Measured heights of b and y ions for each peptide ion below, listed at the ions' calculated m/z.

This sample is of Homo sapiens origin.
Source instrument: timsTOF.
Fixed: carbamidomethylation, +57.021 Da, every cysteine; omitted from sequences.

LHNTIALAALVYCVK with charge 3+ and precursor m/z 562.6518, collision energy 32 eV
246.181 = 32 <y2>, 365.193 = 60 <b3>, 406.212 = 37 <y3>, 466.241 = 28 <b4>
509.806 = 48 <b10(2+)>, 554.315 = 30 <y10(2+)>, 569.275 = 100 <y4>, 579.325 = 18 <b5>
650.362 = 41 <b6>, 668.344 = 92 <y5>, 763.446 = 16 <b7>, 770.421 = 34 <b14(2+)>
781.428 = 41 <y6>, 834.483 = 28 <b8>, 852.465 = 30 <y7>, 905.520 = 10 <b9>
923.502 = 29 <y8>, 1018.604 = 18 <b10>

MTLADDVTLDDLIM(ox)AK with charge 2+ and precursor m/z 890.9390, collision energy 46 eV
346.180 = 32 <b3>, 365.185 = 38 <y3>, 417.217 = 33 <b4>, 478.269 = 71 <y4>
532.244 = 93 <b5>, 591.353 = 76 <y5>, 647.271 = 59 <b6>, 706.380 = 39 <y6>
746.339 = 55 <b7>, 821.407 = 100 <y7>, 847.387 = 68 <b8>, 934.491 = 77 <y8>
1035.539 = 91 <y9>, 1134.608 = 22 <y10>, 1249.634 = 23 <y11>, 1364.661 = 51 <y12>
1435.698 = 40 <y13>

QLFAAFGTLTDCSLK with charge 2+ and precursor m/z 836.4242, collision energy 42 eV
242.150 = 38 <b2>, 389.218 = 100 <b3>, 460.255 = 19 <b4>, 507.260 = 53 <y4>
531.293 = 47 <b5>, 622.286 = 49 <y5>, 678.361 = 24 <b6>, 723.334 = 13 <y6>
836.418 = 25 <y7>, 836.430 = 20 <b8>, 937.466 = 45 <y8>, 994.487 = 29 <y9>
1141.556 = 21 <y10>, 1212.593 = 12 <y11>, 1283.630 = 39 <y12>, 1430.698 = 5 <y13>

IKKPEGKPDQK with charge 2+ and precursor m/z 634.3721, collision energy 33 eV
242.186 = 40 <b2>, 370.281 = 38 <b3>, 390.198 = 89 <y3>, 487.251 = 61 <y4>
615.346 = 84 <y5>, 672.367 = 91 <y6>, 781.493 = 71 <b7>, 898.463 = 100 <y8>
993.573 = 57 <b9>, 1026.558 = 72 <y9>, 1121.631 = 52 <b10>, 1154.653 = 10 <y10>

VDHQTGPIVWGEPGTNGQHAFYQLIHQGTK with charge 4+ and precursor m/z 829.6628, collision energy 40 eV
319.648 = 41 <b6(2+)>, 352.162 = 26 <b3>, 368.175 = 51 <b7(2+)>, 424.717 = 41 <b8(2+)>
433.241 = 39 <y4>, 480.220 = 43 <b4>, 567.291 = 32 <b10(2+)>, 570.299 = 59 <y5>
581.268 = 74 <b5>, 595.801 = 42 <b11(2+)>, 638.289 = 100 <b6>, 653.351 = 49 <y11(2+)>
683.383 = 29 <y6>, 735.342 = 38 <b7>, 737.360 = 18 <b14(2+)>, 796.468 = 27 <y7>
814.421 = 31 <y14(2+)>, 844.905 = 11 <b16(2+)>, 848.426 = 83 <b8>, 924.526 = 17 <y8>
947.495 = 72 <b9>, 1087.589 = 38 <y9>, 1133.574 = 12 <b10>, 1190.595 = 30 <b11>
1234.658 = 45 <y10>, 1305.695 = 13 <y11>, 1319.638 = 35 <b12>

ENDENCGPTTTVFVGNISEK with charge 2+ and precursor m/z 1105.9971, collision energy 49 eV
476.271 = 30 <y4>, 647.336 = 100 <y6>, 746.404 = 41 <y7>, 762.236 = 70 <b6>
893.473 = 43 <y8>, 992.541 = 27 <y9>

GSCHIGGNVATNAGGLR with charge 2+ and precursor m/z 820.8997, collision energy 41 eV
442.150 = 59 <b4>, 555.234 = 100 <b5>, 587.326 = 46 <y6>, 759.411 = 76 <y8>
858.479 = 53 <y9>, 1086.565 = 91 <y12>

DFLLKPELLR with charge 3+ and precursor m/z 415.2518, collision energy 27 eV
263.103 = 37 <b2>, 314.195 = 28 <y5(2+)>, 378.242 = 50 <y6(2+)>, 401.287 = 18 <y3>
491.326 = 30 <y8(2+)>, 530.330 = 9 <y4>, 627.382 = 100 <y5>, 755.477 = 22 <y6>
868.561 = 30 <y7>, 981.646 = 12 <y8>

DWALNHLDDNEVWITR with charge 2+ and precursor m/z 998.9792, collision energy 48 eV
373.151 = 64 <b3>, 389.251 = 51 <y3>, 486.235 = 100 <b4>, 575.330 = 14 <y4>
737.337 = 22 <b6>, 850.421 = 28 <b7>, 1032.511 = 34 <y8>, 1080.474 = 54 <b9>
1260.622 = 38 <y10>

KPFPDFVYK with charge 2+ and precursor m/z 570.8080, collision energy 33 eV
310.176 = 70 <y2>, 373.223 = 21 <b3>, 470.276 = 33 <b4>, 556.313 = 61 <y4>
585.303 = 60 <b5>, 732.372 = 26 <b6>, 768.393 = 100 <y6>, 831.440 = 23 <b7>
915.461 = 78 <y7>, 994.503 = 26 <b8>, 1012.514 = 16 <y8>